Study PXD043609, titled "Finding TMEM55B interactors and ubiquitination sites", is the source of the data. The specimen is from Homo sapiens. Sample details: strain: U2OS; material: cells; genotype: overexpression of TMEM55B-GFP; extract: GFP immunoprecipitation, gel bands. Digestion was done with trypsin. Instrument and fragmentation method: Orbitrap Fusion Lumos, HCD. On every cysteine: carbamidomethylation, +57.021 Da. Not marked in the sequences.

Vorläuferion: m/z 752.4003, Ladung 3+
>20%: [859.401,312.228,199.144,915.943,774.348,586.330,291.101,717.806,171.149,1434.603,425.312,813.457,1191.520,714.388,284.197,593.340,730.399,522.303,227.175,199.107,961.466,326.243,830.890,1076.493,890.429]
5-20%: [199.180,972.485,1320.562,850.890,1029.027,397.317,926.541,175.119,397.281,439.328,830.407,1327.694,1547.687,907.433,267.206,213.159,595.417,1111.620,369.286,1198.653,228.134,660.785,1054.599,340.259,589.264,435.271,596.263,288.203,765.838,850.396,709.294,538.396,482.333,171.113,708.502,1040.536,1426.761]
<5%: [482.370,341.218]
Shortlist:
1. VVLLLGLLNEDDACHASFLR (99%)
Elemental formula: C100H163N27O30S | Mass error: +0.5 ppm | Cleavages seen: 18 of 19 | Protein match: E3 ubiquitin-protein ligase RNF213 (RNF213, Q63HN8) | Location: 3561-3580 | Taxon: Homo sapiens | Neutral mass: 2254.179 Da
Assigned peaks:
  171.113 internal LG
  171.149 a2
  175.119 y1
  199.144 b2
  199.180 internal LL-CO
  213.159 internal VL
  227.175 internal LL
  228.134 internal LN
  284.197 internal LLG
  288.203 y2
  312.228 b3
  326.243 internal VLL
  340.259 internal LLL
  341.218 internal LLN
  397.281 internal LLLG
  397.317 a4
  425.312 b4
  435.271 y3
  439.328 internal VLLL
  522.303 y4
  538.396 b5
  593.340 y5
  595.417 b6
  596.263 y10 2+
  660.785 y11 2+
  708.502 b7
  709.294 y12-NH3 2+
  717.806 y12 2+
  730.399 y6
  765.838 y13-NH3 2+
  774.348 y13 2+
  830.890 y14 2+
  850.396 y15-H2O 2+
  850.890 y15-NH3 2+
  859.401 y15 2+
  890.429 y7
  907.433 y16-NH3 2+
  915.943 y16 2+
  961.466 y8
  972.485 y17 2+
  1029.027 y18 2+
  1076.493 y9
  1191.520 y10
  1320.562 y11
  1434.603 y12
  1547.687 y13